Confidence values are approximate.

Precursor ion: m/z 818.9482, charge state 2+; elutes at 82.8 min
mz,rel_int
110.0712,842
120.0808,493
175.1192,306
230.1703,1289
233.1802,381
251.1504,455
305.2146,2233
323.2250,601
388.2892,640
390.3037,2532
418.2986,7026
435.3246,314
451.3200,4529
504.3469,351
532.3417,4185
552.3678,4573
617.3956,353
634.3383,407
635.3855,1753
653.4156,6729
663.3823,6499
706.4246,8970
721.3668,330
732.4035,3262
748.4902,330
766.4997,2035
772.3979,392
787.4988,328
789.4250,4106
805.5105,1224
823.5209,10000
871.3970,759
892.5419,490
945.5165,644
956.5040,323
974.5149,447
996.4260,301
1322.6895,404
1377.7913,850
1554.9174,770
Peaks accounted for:
* 451.32 = y1+ +K(tmtpro)
* 552.37 = y2+ +T
* 653.42 = y3+ +T
* 766.50 = y4+ +L
* 823.52 = y5+ +G
* 974.51 = y6+ +C(triox)
* 418.30 = b1+ +(tmtpro)-I
* 532.34 = b2+ +N
* 663.38 = b3+ +M
* 871.40 = b5+ +C(triox)G
* 748.49 = y4-H2O+
* 805.51 = y5-H2O+
* 956.50 = y6-H2O+
* 390.30 = a1+
* 504.35 = a2+
* 635.39 = a3+
* 305.21 = whole tag
Peptide call: (tmtpro)-INMC(triox)GLTTK(tmtpro) [90%]
Elemental formula: C56[13C]14H123N13[15N]4O22S2 | Theoretical neutral mass: 1635.8821 Da | Explained intensity: 67% | Backbone bonds with an ion: 8 of 8 | From protein: Aspartate aminotransferase, cytoplasmic (Got1, P13221)

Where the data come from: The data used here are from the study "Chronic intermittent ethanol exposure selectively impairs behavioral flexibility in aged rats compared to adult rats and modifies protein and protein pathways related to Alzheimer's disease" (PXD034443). organism=Rattus norvegicus. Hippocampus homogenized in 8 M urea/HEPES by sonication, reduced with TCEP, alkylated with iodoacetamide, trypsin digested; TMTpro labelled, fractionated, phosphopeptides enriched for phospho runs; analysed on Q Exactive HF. Conditions of this sample: material: hippocampus; time: young adult (8 weeks old at start); tmt mix: ethanol gavage and water gavage rats; fraction: 11. Proteolysis was carried out with trypsin. Run on Q Exactive HF.